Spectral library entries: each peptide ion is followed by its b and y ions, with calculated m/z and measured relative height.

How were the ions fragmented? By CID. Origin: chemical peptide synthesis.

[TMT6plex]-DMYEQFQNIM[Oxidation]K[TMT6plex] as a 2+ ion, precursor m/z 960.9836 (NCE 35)
768.344: 100.0 b4; 896.402: 88.5 b5; 1398.656: 72.4 b9;
1171.529: 59.8 b7; 1043.471: 55.2 b6; 639.301: 51.7 b3;
376.276: 49.4 y1; 1153.624: 47.1 y7; 345.197: 44.8 b1;
1025.565: 40.2 y6; 1285.572: 39.1 b8; 878.497: 37.9 y5;
476.238: 36.8 b2; 750.438: 35.6 y4; 523.311: 32.2 y2;
1282.666: 32.2 y8; 1545.692: 25.3 b10; 1576.770: 24.1 y10;
636.395: 19.5 y3; 1445.730: 18.4 y9; 788.889: 4.6 y10^2

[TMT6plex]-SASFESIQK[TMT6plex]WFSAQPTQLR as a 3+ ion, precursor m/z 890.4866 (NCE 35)
1028.549: 100.0 b14^2; 718.911: 54.0 b9^2; 614.362: 41.0 y5;
1047.558: 39.0 y9; 811.951: 36.0 b10^2; 1233.637: 35.0 y10;
1177.129: 29.0 y18^2; 900.490: 28.0 y8; 751.382: 27.0 b5;
964.520: 25.0 b13^2; 1248.170: 24.0 b18^2; 960.039: 22.0 y14^2;
838.414: 21.0 b6; 1141.610: 20.0 y17^2; 813.458: 16.0 y7;
859.981: 15.0 y12^2; 951.498: 15.0 b7; 795.951: 14.0 y11^2;
1191.628: 14.0 b17^2; 1079.557: 13.0 b8; 742.421: 11.0 y6;
1024.560: 10.0 y15^2; 1098.094: 9.0 y16^2; 1127.599: 9.0 b16^2;
929.001: 8.0 b12^2; 475.271: 7.0 b3; 388.239: 6.0 b2;
622.340: 6.0 b4; 916.523: 6.0 y13^2; 317.202: 5.0 b1;
1590.895: 5.0 y11; 1436.815: 4.0 b9; 288.203: 2.0 y2;
416.262: 2.0 y3; 517.309: 2.0 y4; 885.485: 2.0 b11^2;
1077.075: 2.0 b15^2; 1622.894: 2.0 b10; 1718.954: 2.0 y12;
1928.032: 1.0 b13

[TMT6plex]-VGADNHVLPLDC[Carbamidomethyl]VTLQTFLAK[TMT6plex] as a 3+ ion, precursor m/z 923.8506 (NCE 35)
981.519: 100.0 b16^2; 1162.120: 97.0 b19^2; 1035.578: 85.0 b8;
1197.638: 85.0 b20^2; 808.513: 73.0 y5; 810.424: 67.0 b13^2;
707.465: 66.0 y4; 447.313: 61.0 y2; 560.397: 57.0 y3;
1032.043: 57.0 b17^2; 936.572: 53.0 y6; 867.987: 49.0 y13^2;
376.276: 46.0 y1; 1105.578: 46.0 b18^2; 680.875: 43.0 b11^2;
518.293: 42.0 b8^2; 1150.703: 39.0 y8; 461.751: 28.0 b7^2;
823.426: 27.0 b6; 412.217: 26.0 b6^2; 860.948: 26.0 b14^2;
572.324: 25.0 b4; 686.367: 22.0 b5; 1049.656: 20.0 y7;
760.890: 19.0 b12^2; 1734.966: 14.0 y13; 1099.614: 11.0 y17^2;
1409.802: 11.0 y10; 1360.742: 10.0 b11; 623.361: 8.0 b10^2;
1132.631: 6.0 b9; 1249.772: 6.0 y9; 1524.829: 6.0 y11;
819.460: 5.0 y12^2; 1245.715: 4.0 b10; 566.819: 3.0 b9^2;
1619.841: 3.0 b13; 1848.050: 3.0 y14; 329.239: 2.0 b1;
386.260: 2.0 b2; 762.918: 2.0 y11^2; 1042.592: 2.0 y16^2;
1157.127: 2.0 y18^2; 1221.157: 2.0 y20^2; 1637.913: 2.0 y12;
457.297: 1.0 b3; 705.405: 1.0 y10^2; 1833.973: 1.0 b15

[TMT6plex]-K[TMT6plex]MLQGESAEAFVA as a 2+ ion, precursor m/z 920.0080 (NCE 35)
825.950: 100.0 b11^2; 752.416: 91.0 b10^2; 875.484: 71.0 b12^2;
716.897: 43.0 b9^2; 652.376: 8.0 b8^2; 616.857: 5.0 b7^2;
573.341: 4.0 b6^2; 831.553: 3.0 b3; 959.611: 3.0 b4;
1145.675: 3.0 b6; 587.428: 2.0 b1; 718.469: 2.0 b2;
1303.744: 2.0 b8; 1503.824: 2.0 b10; 1232.707: 1.0 b7;
1432.787: 1.0 b9